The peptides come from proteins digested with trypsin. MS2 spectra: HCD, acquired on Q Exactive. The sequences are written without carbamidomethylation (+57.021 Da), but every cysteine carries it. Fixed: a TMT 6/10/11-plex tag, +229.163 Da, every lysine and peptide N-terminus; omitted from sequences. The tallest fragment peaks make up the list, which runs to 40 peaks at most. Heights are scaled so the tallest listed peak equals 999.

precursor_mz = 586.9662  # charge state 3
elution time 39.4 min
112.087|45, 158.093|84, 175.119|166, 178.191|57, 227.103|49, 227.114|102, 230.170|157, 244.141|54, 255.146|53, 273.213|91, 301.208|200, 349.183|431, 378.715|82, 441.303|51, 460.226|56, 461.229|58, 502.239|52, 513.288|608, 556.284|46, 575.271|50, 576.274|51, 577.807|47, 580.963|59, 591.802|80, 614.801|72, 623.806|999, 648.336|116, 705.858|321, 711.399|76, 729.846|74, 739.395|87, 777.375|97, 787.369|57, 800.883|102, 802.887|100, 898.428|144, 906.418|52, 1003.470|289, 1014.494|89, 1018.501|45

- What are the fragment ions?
  175.119 y1, 349.183 y3, 648.336 y6, 777.375 y7, 906.418 y8, 1003.470 y9, 502.239 y9^2, 623.806 y11^2, 729.846 y13^2, 301.208 b1, 513.288 b3, 378.715 b5^2, 556.284 b8^2, 591.802 b9^2, 705.858 b11^2, 158.093 y1-NH3, 244.141 y2-H2O, 614.801 y11-H2O^2, 739.395 b5-NH3, 273.213 a1, 580.963 prec-H2O^3, 227.103 internal PE, 112.087 immonium R-NH3, 230.170 whole tag

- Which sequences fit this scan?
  {"APDSRPEEALDSSR": "99%"}

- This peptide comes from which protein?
  Transmembrane protein 119 (TMEM119, Q4V9L6), residues 157 to 170.

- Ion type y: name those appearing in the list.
  y1, y3, y6, y7, y8, y9, y11 and y13.

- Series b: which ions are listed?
  b1, b3, b5, b8, b9 and b11.

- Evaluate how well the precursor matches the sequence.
  The calculated m/z comes out at 586.9655, for an error of +1.2 ppm.